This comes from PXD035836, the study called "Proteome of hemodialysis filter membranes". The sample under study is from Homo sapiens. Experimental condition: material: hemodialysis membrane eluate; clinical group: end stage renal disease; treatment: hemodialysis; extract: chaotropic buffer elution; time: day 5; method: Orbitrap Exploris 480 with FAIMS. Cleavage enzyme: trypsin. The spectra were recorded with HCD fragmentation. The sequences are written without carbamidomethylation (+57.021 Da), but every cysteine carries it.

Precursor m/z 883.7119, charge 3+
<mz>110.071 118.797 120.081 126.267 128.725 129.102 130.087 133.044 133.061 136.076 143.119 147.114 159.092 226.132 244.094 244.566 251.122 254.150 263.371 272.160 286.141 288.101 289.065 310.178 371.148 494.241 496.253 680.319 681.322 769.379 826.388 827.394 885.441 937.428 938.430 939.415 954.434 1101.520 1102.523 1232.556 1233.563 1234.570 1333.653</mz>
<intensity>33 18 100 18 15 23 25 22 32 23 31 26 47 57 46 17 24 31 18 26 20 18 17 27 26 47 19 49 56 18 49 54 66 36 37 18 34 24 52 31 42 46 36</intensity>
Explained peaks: y1 +K = 147.114, y2 +Y = 310.178, y3 +W = 496.253, y5 +AW(+15.99) = 769.379, y6 +G = 826.388, y7 +Q = 954.434, y8 +F = 1101.520, y9 +M = 1232.556, b2 +DQ = 244.094, y1-H2O = 129.102, y1-NH3 = 130.087, y4-H2O = 680.319, y7-NH3 = 937.428, immonium F = 120.081, immonium C(cam) = 133.044, immonium Y = 136.076, immonium W = 159.092, y7-NH3 13C = 938.430, y9 13C = 1233.563, y9 13C2 = 1234.570
Peptide matches: {"DQDNDLNTGNCAVMFQGAW(+15.99)WYK": "35%"}
Observed mass: 2648.114 Da